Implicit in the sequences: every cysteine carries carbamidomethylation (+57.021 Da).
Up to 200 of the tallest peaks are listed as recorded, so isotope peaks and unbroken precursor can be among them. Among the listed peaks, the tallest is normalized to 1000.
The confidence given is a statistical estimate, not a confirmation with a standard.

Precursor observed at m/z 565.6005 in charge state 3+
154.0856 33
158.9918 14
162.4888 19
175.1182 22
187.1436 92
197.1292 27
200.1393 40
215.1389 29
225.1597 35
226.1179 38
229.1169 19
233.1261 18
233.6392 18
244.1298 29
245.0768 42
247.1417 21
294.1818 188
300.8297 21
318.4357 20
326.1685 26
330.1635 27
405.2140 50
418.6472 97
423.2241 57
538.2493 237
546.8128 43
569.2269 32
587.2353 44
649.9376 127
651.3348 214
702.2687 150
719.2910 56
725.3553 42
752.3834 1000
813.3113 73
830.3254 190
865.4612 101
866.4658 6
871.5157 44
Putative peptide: DKNNDDQITLDEFK, 0.99
PTMs: none | Calculated monoisotopic mass: 1693.7795 Da | Intensity explained: 80% | Bonds covered: 9 of 13 | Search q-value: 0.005 | Stretches of unproven order: D1-K2, N3-D5, F13-K14
Marked peaks: y6 752.3834, y4 538.2493, y5 651.3348, b7 830.3254, y2 294.1818, b6 702.2687, y7 865.4612, internal-IT-28 187.1436, b7-17 813.3113, y3 423.2241, y3-18 405.2140, b5 587.2353, internal-DE 245.0768, b2-18 226.1179, b5-18 569.2269, internal-IT 215.1389, b2 244.1298, internal-IT-18 197.1292, internal-TLD 330.1635, y5(2+) 326.1685, internal-LD 229.1169, y7 13C 866.4658

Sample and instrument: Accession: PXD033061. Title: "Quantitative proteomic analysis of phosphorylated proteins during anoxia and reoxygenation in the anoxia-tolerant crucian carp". Sample source (organism): Carassius carassius. Sample details: material: brain; extract: phosphopeptides (TiO2 enrichment). The protease here was trypsin. The spectra were recorded on Q Exactive.